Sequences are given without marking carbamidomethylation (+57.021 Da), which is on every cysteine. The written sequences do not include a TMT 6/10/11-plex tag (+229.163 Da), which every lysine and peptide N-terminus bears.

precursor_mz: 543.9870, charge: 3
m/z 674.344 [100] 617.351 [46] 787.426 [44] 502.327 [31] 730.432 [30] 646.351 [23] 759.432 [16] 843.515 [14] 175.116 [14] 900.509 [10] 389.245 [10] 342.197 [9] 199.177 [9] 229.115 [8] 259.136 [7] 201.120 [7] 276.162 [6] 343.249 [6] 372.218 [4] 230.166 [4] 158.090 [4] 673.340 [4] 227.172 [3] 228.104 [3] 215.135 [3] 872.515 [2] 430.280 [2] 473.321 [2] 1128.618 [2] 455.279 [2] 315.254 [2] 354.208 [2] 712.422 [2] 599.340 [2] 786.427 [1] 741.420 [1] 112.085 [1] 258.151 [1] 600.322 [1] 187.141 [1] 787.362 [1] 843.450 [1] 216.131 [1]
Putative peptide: LSDEILIDILTR, 0.99
Calculated monoisotopic mass: 1628.9552 Da | Precursor error: -9.8 ppm | Bond coverage: 10 of 11 | Measured neutral mass: 1628.939 Da | Residues whose order the peaks leave open: D3-E4
Interpreted peaks:
m/z 674.344 [100](b4) 617.351 [46](y5) 787.426 [44](b5) 502.327 [31](y4) 730.432 [30](y6) 646.351 [23](a4) 759.432 [16](a5) 843.515 [14](y7) 175.116 [14](y1) 900.509 [10](b6) 389.245 [10](y3) 342.197 [9](LID internal) 199.177 [9](IL-CO internal) 229.115 [8](ID internal) 259.136 [7](y2-NH3) 201.120 [7](ID-CO internal) 276.162 [6](y2) 343.249 [6](b1) 372.218 [4](y3-NH3) 230.166 [4](intact tag) 158.090 [4](y1-NH3) 673.340 [4](?) 227.172 [3](IL internal) 228.104 [3](?) 215.135 [3](LT internal) 872.515 [2](a6) 430.280 [2](b2) 473.321 [2](?) 1128.618 [2](b8) 455.279 [2](ILID internal) 315.254 [2](a1) 354.208 [2](?) 712.422 [2](y6-H2O) 599.340 [2](y5-H2O) 786.427 [1](?) 741.420 [1](?) 112.085 [1](R-NH3 immonium) 258.151 [1](y2-H2O) 600.322 [1](y5-NH3) 187.141 [1](LT-CO internal) 787.362 [1](?) 843.450 [1](?) 216.131 [1](?)

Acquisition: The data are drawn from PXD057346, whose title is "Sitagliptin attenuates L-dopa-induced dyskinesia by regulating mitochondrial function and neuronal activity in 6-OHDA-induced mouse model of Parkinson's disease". The sample analysed here came from Mus musculus. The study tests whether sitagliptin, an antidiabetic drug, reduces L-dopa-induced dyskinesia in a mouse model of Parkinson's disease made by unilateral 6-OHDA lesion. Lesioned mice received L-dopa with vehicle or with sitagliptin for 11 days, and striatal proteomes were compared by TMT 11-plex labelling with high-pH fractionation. Sample conditions: run type: fraction series; material: striatum; mixed conditions: vehicle + L-dopa and sitagliptin + L-dopa; fraction: fraction 07. enzyme=trypsin. The peptide ions were fragmented by HCD; the mass spectrometer was Orbitrap Exploris 240.